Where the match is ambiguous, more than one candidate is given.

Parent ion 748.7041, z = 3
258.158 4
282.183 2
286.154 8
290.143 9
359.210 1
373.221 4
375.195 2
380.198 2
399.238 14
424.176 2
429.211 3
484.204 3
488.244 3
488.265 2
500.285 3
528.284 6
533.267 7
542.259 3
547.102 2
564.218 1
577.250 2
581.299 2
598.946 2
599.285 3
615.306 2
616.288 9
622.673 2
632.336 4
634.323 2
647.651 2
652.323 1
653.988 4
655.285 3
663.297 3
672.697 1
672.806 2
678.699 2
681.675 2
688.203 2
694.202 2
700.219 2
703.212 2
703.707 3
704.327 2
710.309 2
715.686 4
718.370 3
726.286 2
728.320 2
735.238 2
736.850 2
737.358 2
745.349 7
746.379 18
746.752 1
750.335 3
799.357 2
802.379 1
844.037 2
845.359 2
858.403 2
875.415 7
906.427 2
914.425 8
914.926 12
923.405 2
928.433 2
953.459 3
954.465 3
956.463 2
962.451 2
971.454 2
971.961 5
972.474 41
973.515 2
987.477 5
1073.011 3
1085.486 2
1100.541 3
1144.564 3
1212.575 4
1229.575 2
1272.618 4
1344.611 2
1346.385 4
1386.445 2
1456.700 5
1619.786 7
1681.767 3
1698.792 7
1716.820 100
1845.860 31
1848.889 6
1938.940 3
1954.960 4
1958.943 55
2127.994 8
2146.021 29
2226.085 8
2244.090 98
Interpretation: VWLEPFKDEQPENVKDDR
Estimated probability: 99%
Close rivals: none found
Calculated monoisotopic mass: 2243.0859 Da; Error: +2.1 ppm; Bond coverage: 15 of 17; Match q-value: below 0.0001; Residues whose order the peaks leave open: K15-D16, D17-R18
Marked peaks: y2 290.143; y4 533.267; y5 632.336; y6 746.379; y7 875.415; y8 972.474; y9 1100.541; y10 1229.575; y11 1344.611; y11 2+ 672.806; y12 2+ 736.850; y13 1619.786; y14 1716.820; y15 1845.860; y16 1958.943; y17 2+ 1073.011; b2 286.154; b3 399.238; b4 528.284; b9 1144.564; b10 1272.618; b16 1954.960; y5-NH3 615.306; y7-NH3 858.403; y7-H2O 2+ 429.211; y8-H2O 954.465; y9-NH3 2+ 542.259; y14-H2O 1698.792; y15-H2O 2+ 914.425; y15-NH3 2+ 914.926; y16-NH3 2+ 971.454; y17-NH3 2127.994; a2 258.158; a4 500.285; parent 2244.090; PFK internal 373.221; EQPE internal 484.204; PFKDEQ internal 745.349; y12 2+ iso1 737.358; y16-NH3 2+ iso1 971.961

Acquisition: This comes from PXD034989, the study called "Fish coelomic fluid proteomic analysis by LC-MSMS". Protease used: trypsin. Acquisition instrument: timsTOF Pro.